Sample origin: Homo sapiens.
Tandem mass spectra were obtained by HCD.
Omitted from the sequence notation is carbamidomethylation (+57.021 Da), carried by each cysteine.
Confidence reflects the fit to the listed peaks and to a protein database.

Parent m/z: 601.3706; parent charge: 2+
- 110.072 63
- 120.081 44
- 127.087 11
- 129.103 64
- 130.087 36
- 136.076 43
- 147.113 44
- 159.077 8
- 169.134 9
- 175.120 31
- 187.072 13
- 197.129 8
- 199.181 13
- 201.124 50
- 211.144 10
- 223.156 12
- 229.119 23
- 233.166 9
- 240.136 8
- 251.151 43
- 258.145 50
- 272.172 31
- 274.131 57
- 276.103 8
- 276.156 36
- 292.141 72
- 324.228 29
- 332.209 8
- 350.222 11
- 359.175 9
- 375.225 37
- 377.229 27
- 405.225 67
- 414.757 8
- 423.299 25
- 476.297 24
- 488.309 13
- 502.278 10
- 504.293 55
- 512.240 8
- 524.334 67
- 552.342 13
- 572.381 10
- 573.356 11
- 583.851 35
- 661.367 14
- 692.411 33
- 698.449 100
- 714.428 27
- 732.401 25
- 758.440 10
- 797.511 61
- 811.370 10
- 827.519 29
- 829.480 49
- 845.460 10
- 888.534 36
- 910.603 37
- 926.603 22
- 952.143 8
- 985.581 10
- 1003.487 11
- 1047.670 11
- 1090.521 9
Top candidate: GPHLVPILVEK
Assignment confidence: 99%
Formula: C57H96N14O14; Explained intensity: 69%; Cleavages seen: 8 of 10; From protein: Rho GTPase-activating protein 25 (ARHGAP25, P42331); Organism: Homo sapiens; Observed mass: 1200.727 Da
Labelled peaks: immonium H = 110.072 | a2 = 127.087 | y1-H2O = 129.103 | y1-NH3 = 130.087 | y1 = 147.113 | int(VP-CO) = 169.134 | int(VP) = 197.129 | int(VE-CO) = 201.124 | int(PI) = 211.144 | int(HL-CO) = 223.156 | int(VE) = 229.119 | int(HL) = 251.151 | y2-H2O = 258.145 | b3-H2O = 274.131 | y2 = 276.156 | b3 = 292.141 | int(PIL) = 324.228 | int(HLV) = 350.222 | y3 = 375.225 | a4 = 377.229 | b4 = 405.225 | int(LVPI) = 423.299 | a5 = 476.297 | y4 = 488.309 | b5 = 504.293 | y9^2+ = 524.334 | int(PILVE) = 552.342 | y6 = 698.449 | b7 = 714.428 | y7 = 797.511 | b8 = 827.519 | y8 = 910.603 | y9 = 1047.670